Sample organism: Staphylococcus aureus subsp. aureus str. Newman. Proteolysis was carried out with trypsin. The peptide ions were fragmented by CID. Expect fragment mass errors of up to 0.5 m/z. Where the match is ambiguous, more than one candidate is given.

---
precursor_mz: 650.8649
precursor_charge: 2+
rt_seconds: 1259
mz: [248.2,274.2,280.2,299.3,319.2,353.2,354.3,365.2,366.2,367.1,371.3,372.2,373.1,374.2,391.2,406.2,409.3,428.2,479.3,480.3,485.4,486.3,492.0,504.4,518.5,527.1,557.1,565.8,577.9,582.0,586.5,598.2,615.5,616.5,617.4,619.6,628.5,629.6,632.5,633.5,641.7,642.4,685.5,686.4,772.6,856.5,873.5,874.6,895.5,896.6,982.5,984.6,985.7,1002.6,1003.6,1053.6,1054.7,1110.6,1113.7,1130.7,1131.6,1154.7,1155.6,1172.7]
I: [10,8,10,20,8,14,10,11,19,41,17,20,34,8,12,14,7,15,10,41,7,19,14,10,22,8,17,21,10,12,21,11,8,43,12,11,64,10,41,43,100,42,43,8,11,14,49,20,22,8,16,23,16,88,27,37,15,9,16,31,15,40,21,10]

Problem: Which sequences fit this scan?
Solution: [Carbamidomethyl]-IQETRPLSATK (very likely, 90%)

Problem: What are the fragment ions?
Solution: precursor-H2O^2+ at 641.7, y9 at 1002.6, y8 at 873.5, b5 at 685.5, y6 at 616.5, b10 at 1154.7, b9 at 1053.6, y10 at 1130.7, y9 13C at 1003.6, y9-H2O at 984.6, b7 at 895.5, b10 13C at 1155.6, y10^2+ at 565.8, y8 13C at 874.6, b2 at 299.3, b8 at 982.5, y10-NH3 at 1113.7, y9-H2O 13C at 985.7, b3 at 428.2, b9 13C at 1054.7, y10 13C at 1131.6, b8^2+ at 492.0, y4 at 406.2, y8-NH3 at 856.5, y6 13C at 617.4, y7 at 772.6, b10^2+ at 577.9, y2 at 248.2, b5 13C at 686.4, y3 at 319.2, b7 13C at 896.6

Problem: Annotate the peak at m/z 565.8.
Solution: The annotation at m/z 565.8 is y10^2+, which stands for the last 10 residues (QETRPLSATK), charge 2+.

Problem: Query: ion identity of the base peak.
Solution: It is precursor-H2O^2+ at m/z 641.7: the whole peptide after loss of water.